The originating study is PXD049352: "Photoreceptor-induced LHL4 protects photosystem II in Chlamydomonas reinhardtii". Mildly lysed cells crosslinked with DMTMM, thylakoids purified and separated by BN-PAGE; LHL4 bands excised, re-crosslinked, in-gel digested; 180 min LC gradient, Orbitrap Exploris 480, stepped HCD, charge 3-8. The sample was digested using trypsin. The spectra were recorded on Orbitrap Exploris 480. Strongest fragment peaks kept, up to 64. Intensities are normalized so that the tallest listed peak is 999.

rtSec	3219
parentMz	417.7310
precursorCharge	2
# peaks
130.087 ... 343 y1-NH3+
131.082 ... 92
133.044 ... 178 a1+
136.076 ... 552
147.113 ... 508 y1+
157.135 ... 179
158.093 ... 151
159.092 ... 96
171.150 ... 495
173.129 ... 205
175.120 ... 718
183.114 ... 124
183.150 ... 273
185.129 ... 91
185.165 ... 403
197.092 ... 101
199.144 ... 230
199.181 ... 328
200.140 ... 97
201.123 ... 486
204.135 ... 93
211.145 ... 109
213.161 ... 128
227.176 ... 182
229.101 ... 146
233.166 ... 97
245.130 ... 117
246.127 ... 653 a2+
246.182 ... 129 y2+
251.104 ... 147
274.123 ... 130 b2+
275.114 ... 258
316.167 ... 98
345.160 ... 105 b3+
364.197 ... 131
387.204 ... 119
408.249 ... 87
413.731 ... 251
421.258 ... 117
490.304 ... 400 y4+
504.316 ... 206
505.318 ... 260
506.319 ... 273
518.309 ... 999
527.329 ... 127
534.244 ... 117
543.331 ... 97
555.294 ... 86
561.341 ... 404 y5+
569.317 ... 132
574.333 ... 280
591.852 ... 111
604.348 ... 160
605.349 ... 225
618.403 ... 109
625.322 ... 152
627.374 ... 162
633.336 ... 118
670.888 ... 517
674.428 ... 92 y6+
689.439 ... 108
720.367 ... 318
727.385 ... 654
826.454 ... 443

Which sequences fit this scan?
C[Carbamidomethyl]LAPFVK
Est. probability: 85%

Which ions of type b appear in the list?
b2 and b3.

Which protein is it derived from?
Glyceraldehyde-3-phosphate dehydrogenase A, chloroplastic (GAPA, P50362), residues 194 to 200.

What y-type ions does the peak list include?
y1, y2, y4, y5 and y6.